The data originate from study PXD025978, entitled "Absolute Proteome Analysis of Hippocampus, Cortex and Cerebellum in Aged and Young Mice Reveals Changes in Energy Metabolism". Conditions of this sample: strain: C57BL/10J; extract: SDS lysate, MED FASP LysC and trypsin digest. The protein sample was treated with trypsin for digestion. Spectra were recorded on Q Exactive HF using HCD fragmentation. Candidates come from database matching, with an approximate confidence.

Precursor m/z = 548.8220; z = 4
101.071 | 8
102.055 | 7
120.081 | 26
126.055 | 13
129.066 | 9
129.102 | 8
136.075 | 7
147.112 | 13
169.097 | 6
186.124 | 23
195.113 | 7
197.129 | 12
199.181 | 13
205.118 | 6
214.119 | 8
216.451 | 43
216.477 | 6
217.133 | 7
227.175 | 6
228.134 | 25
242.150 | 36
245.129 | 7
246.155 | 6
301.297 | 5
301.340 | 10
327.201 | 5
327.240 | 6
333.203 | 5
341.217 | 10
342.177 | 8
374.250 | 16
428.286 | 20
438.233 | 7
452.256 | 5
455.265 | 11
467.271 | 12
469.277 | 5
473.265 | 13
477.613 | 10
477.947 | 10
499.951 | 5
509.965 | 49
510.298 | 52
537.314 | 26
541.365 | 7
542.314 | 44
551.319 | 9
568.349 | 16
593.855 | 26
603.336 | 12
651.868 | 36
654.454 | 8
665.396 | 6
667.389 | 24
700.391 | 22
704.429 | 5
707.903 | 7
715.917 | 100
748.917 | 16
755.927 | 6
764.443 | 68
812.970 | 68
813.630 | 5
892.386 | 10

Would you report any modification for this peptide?
No reportable modification.

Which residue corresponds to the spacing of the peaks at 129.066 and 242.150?
The gap comes to 113.084. The residue that fits is leucine or isoleucine (L/I), residue mass 113.084.

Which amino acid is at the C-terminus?
Lysine (K)

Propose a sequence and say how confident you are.
GALINVPPPFLGLPRFEARK
Match confidence: 0.99

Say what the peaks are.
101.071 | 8 a2
102.055 | 7 imm(E)
120.081 | 26 imm(F)
126.055 | 13 ?
129.066 | 9 b2
129.102 | 8 y1-H2O
136.075 | 7 ?
147.112 | 13 y1
169.097 | 6 ?
186.124 | 23 int. NV-CO
195.113 | 7 int. PP
197.129 | 12 int. VP
199.181 | 13 int. LI-CO
205.118 | 6 ?
214.119 | 8 int. NV
216.451 | 43 ?
216.477 | 6 ?
217.133 | 7 int. PF-CO
227.175 | 6 int. LI
228.134 | 25 int. IN
242.150 | 36 b3
245.129 | 7 int. PF
246.155 | 6 ?
301.297 | 5 ?
301.340 | 10 ?
327.201 | 5 int. INV
327.240 | 6 ?
333.203 | 5 ?
341.217 | 10 int. LIN
342.177 | 8 ?
374.250 | 16 y3
428.286 | 20 ?
438.233 | 7 ?
452.256 | 5 y7^2
455.265 | 11 int. PPFL
467.271 | 12 ?
469.277 | 5 b5
473.265 | 13 ?
477.613 | 10 y12^3
477.947 | 10 y12^3 13C
499.951 | 5 ?
509.965 | 49 y13^3
510.298 | 52 y13^3 13C
537.314 | 26 y9^2
541.365 | 7 ?
542.314 | 44 y14^3
551.319 | 9 b6-NH3
568.349 | 16 b6
593.855 | 26 y10^2
603.336 | 12 ?
651.868 | 36 ?
654.454 | 8 ?
665.396 | 6 b7
667.389 | 24 y11^2
700.391 | 22 ?
704.429 | 5 ?
707.903 | 7 ?
715.917 | 100 y12^2
748.917 | 16 ?
755.927 | 6 y13-NH3^2
764.443 | 68 y13^2
812.970 | 68 y14^2
813.630 | 5 ?
892.386 | 10 ?

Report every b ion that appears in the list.
b2, b3, b5, b6 and b7.

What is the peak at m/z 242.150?
Peak m/z 242.150 -> b3: the first 3 residues (GAL), charge 1+.

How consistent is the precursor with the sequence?
The calculated m/z comes out at 548.8230, for an error of -1.9 ppm.

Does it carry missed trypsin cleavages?
2: after R15 and R19.